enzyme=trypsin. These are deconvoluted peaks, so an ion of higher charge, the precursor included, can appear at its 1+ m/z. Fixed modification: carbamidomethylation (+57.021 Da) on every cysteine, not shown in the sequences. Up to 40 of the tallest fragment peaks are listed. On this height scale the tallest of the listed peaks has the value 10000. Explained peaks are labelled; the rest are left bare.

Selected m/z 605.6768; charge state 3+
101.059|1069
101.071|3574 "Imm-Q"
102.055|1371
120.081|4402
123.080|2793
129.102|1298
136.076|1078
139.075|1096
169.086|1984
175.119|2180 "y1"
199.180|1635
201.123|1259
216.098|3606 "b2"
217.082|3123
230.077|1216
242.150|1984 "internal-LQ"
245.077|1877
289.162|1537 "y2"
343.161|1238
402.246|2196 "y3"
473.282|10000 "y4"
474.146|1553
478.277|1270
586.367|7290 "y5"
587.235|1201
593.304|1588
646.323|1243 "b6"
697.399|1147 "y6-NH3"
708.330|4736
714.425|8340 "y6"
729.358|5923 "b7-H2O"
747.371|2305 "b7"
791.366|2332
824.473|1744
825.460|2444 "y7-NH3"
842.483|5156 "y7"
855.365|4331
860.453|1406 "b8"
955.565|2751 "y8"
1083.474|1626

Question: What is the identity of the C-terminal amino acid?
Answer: Arginine, written R.

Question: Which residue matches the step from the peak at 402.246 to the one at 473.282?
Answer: Measured gap 71.036 versus residue mass 71.037: a match to alanine (A).

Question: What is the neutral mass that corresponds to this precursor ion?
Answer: Taking the proton mass 1.00728 off the m/z and then multiplying by 3 gives 1814.009 Da.

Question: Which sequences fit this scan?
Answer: TNVAM(+15.99)LTILQQIALNR
Confidence: very strong

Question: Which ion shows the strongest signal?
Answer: At m/z 473.282: y4, corresponding to the last 4 residues (ALNR), charge 1+.